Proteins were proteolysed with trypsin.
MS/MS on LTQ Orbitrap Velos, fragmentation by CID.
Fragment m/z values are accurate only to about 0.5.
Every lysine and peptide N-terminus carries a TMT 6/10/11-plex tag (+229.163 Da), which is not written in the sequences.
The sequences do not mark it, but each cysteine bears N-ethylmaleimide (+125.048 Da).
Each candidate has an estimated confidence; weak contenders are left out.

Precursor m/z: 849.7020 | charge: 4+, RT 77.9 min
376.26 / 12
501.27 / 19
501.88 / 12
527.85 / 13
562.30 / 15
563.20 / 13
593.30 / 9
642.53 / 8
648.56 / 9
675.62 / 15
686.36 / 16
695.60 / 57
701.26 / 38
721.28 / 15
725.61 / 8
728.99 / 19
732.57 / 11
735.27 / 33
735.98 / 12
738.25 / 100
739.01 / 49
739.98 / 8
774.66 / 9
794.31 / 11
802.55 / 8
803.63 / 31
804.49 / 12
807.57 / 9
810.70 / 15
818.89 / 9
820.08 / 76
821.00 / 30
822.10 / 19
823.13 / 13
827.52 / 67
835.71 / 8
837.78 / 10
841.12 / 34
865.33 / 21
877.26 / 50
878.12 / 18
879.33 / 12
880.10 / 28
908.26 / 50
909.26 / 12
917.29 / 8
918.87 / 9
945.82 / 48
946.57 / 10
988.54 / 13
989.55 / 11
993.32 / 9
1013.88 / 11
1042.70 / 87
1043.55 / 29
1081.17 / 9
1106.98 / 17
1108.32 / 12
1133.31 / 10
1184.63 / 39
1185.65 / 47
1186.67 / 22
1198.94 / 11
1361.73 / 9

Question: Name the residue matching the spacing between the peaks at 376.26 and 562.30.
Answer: For a gap of 186.04, the match is tryptophan (W), with residue mass 186.08.

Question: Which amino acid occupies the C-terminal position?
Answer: Lysine, written K.

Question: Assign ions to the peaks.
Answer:
  376.26 y1
  501.27 b5²⁺
  562.30 y2
  648.56 b7²⁺
  675.62 y3
  695.60 b13³⁺
  701.26 y15³⁺
  725.61 y10²⁺
  738.25 b14³⁺
  803.63 b16³⁺
  820.08 b9²⁺
  827.52 b17³⁺
  877.26 b10²⁺
  945.82 b20³⁺
  988.54 y6
  1042.70 b13²⁺
  1106.98 b14²⁺
  1184.63 y8

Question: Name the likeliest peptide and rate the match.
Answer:
- KAVEDMYCDNPPHQPVAIELWK (99%)